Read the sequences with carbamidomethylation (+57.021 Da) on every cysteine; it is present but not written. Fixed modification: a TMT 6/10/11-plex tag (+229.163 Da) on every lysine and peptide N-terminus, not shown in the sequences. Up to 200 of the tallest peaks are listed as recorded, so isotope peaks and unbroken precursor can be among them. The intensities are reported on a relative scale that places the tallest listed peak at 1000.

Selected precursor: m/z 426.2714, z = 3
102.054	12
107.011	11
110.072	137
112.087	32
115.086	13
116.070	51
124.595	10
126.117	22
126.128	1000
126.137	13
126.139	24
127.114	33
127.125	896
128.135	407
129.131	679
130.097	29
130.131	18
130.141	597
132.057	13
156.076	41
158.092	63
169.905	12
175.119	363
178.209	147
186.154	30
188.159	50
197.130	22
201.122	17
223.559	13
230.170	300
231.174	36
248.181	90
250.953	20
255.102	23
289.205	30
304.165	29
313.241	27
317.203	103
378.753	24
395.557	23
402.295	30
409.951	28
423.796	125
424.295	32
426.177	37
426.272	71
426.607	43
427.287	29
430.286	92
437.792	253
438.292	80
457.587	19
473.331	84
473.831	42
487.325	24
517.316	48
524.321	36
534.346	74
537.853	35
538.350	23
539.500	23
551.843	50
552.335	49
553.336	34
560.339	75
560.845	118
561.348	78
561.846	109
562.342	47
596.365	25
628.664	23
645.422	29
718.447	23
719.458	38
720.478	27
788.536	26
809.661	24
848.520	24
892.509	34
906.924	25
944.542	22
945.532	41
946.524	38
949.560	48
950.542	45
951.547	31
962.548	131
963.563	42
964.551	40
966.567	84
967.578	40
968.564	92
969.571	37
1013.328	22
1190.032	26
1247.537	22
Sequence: SLSKVER
Confidence: secure, 98%
Share of listed intensity explained: 64% | Bond coverage: 6 of 6 | Observed mass: 1275.792 Da | Stretches of unproven order: none
Peaks accounted for: imm(E) 102.054, imm(R-NH3) 112.087, tag reporter 126.117, tag reporter 126.128, tag reporter 126.137, tag reporter 127.125, tag reporter 128.135, tag reporter 129.131, tag reporter 130.131, tag reporter 130.141, y1-NH3 158.092, y1 175.119, tag ion 230.170, tag ion iso1 231.174, a1 289.205, y2 304.165, b1 317.203, a2 402.295, p+++ 426.272, p+++ iso1 426.607, b2 430.286, b4++ 437.792, b4++ iso1 438.292, b5++ 487.325, b3 517.316, b6++ 551.843

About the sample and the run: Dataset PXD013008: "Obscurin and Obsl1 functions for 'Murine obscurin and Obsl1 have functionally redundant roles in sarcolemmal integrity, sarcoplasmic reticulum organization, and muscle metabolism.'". Organism(s): Mus musculus. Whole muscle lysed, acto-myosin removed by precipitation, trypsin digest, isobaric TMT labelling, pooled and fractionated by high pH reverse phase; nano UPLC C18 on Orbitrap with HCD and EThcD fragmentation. Sample details: run type: fraction series; material: soleus muscle. enzyme=trypsin. Peptides were fragmented with HCD and the spectra were recorded on LTQ Orbitrap Elite.